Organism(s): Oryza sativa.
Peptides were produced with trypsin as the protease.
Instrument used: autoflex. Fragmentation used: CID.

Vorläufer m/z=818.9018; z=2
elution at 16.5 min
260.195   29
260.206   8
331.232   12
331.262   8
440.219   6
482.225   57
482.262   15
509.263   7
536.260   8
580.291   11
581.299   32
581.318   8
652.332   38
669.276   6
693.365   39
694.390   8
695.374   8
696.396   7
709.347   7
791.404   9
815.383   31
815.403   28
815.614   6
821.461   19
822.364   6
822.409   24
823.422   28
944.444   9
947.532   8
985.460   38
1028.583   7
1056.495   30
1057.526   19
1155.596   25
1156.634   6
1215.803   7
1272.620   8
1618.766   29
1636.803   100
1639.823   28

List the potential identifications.
HAGVGSAIEYAVC(triox)ALK (fairly high)

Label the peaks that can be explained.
{"precursor": 1636.803, "y4": 482.225, "b8": 693.365, "y6": 652.332, "b10": 985.460, "y5": 581.299, "b11": 1056.495, "y2": 260.195, "y7": 815.403, "b12": 1155.596, "b9": 822.409, "y9": 1057.526, "y3": 331.232, "b7": 580.291, "y8": 944.444, "y12": 1272.620}

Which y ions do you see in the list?
y2, y3, y4, y5, y6, y7, y8, y9 and y12.

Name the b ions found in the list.
b7, b8, b9, b10, b11 and b12.